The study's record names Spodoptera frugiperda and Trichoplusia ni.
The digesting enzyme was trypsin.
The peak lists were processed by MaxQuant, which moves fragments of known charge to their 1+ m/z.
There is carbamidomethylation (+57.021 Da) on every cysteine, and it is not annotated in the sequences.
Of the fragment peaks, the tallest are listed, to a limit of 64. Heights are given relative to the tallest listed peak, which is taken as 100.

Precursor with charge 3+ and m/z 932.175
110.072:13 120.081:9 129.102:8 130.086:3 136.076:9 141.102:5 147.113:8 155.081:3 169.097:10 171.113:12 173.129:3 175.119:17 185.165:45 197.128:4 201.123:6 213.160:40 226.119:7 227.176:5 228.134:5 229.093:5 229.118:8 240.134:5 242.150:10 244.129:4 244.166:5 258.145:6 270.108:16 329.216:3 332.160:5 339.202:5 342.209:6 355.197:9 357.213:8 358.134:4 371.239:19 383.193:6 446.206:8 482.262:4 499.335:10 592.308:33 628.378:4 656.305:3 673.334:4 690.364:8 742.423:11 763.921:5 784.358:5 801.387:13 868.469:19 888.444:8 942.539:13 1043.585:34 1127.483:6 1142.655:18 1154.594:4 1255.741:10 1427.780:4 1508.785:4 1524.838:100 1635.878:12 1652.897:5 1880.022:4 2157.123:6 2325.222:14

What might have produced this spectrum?
VIIGSPAYNGGLQPGDIVTSINEKPVR, 99%

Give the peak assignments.
175.119 y1
371.239 y3
499.335 y4
628.378 y5
742.423 y6
942.539 y8
1043.585 y9
1142.655 y10
1255.741 y11
1427.780 y13
1524.838 y14
1880.022 y18
2157.123 y20
2325.222 y22
213.160 b2
1635.878 y15-NH3
1154.594 y22-NH3++
185.165 a2
141.102 int PA-CO
155.081 int PG
169.097 int PA
171.113 int IG
173.129 int VT-CO
197.128 int PV
201.123 int VT
226.119 int QP
227.176 int II
228.134 int IN
229.093 int NGG
229.118 int DI
240.134 int EK-H2O
242.150 int LQ
258.145 int EK
270.108 int PGD
332.160 int PAY
339.202 int LQP
355.197 int EKP
383.193 int PGDI
446.206 int PAYN
482.262 int PGDIV
136.076 imm. Y

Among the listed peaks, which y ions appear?
y1, y3, y4, y5, y6, y8, y9, y10, y11, y13, y14, y18, y20 and y22.

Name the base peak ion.
At m/z 1524.838: y14, corresponding to the last 14 residues (PGDIVTSINEKPVR), charge 1+.

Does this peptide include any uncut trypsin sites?
Missed cleavages: none.